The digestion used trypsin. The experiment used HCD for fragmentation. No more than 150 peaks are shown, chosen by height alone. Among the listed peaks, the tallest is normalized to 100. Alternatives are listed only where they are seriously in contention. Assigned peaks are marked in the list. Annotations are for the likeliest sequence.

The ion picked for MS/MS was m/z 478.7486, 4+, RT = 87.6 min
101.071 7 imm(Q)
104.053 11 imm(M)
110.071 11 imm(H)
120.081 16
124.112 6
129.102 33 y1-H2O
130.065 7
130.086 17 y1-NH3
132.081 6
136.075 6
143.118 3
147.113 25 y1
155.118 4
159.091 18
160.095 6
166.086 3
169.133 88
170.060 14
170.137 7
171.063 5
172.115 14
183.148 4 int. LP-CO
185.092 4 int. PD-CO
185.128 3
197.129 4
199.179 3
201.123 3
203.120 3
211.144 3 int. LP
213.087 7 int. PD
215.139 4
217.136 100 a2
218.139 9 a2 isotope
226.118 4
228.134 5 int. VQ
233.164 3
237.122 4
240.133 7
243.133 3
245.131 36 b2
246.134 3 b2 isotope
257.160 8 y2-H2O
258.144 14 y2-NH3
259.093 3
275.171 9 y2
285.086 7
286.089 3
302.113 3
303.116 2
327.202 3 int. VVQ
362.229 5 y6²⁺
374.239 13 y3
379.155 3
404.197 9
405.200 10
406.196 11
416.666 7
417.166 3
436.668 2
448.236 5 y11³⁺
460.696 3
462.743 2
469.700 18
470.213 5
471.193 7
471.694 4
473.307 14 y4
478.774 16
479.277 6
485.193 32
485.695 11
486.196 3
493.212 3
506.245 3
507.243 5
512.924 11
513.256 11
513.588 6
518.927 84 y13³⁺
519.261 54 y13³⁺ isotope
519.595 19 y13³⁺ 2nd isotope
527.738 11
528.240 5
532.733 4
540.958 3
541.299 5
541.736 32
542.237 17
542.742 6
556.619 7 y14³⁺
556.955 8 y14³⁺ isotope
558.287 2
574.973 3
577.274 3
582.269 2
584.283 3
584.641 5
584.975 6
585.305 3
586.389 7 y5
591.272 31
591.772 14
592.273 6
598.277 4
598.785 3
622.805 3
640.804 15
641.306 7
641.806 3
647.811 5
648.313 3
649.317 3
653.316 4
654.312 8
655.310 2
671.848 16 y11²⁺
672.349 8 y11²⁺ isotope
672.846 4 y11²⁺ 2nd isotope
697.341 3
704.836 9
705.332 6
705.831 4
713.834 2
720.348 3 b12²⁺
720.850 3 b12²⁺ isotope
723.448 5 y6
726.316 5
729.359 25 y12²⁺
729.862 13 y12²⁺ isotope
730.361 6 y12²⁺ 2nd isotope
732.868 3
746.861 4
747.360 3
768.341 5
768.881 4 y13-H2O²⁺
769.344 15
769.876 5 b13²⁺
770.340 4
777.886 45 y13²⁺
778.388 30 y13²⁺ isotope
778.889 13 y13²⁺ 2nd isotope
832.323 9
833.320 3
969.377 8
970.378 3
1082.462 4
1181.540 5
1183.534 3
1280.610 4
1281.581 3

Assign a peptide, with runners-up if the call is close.
LMLPDTC[Carbamidomethyl]RSDHIVVQK (99%)